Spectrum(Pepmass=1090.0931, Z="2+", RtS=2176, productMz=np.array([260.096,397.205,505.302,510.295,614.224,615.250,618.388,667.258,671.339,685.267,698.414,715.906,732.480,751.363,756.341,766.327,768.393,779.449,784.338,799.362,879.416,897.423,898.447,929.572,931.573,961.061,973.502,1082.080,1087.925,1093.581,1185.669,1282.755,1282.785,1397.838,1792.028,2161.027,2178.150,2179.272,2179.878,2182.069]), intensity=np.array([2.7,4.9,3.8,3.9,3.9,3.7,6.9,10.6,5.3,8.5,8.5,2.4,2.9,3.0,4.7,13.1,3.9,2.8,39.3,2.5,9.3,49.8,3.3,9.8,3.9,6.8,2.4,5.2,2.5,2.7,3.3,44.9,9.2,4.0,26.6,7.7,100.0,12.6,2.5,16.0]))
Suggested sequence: EEEPEAVLPGAQPTLISAISK (highly likely)
Modified residues: none
Chemical formula: C96H159N23O34
Matched intensity: 54%
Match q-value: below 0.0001
Source protein: Fatty acid synthase (Fasn, P19096)
Residues: 1851-1871
Organism: Mus musculus
Stretches of unproven order: P4-E5, G10-Q12, P13-L15, S17-K21
Explained peaks: 505.30 (y5+), 510.30 (internal-PEAVL), 614.22 (b5+), 618.39 (y6+), 667.26 (b6-H2O+), 685.27 (b6+), 698.41 (y14++), 756.34 (a7+), 766.33 (b7-H2O+), 784.34 (b7+), 879.42 (b8-H2O+), 897.42 (b8+), 929.57 (y9+), 1185.67 (y12+), 1282.76 (y13+), 1792.03 (y18+)

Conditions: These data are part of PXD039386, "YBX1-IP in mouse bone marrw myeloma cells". Taxon: Mus musculus. Sample conditions: material: bone marrow myeloma cells; treatment: immunoprecipitation with anti-YBX1 antibody; extract: YBX1 immunoprecipitate, in-gel trypsin digest. Digestion: trypsin. The instrument in this experiment was Q Exactive HF; ions were fragmented by CID.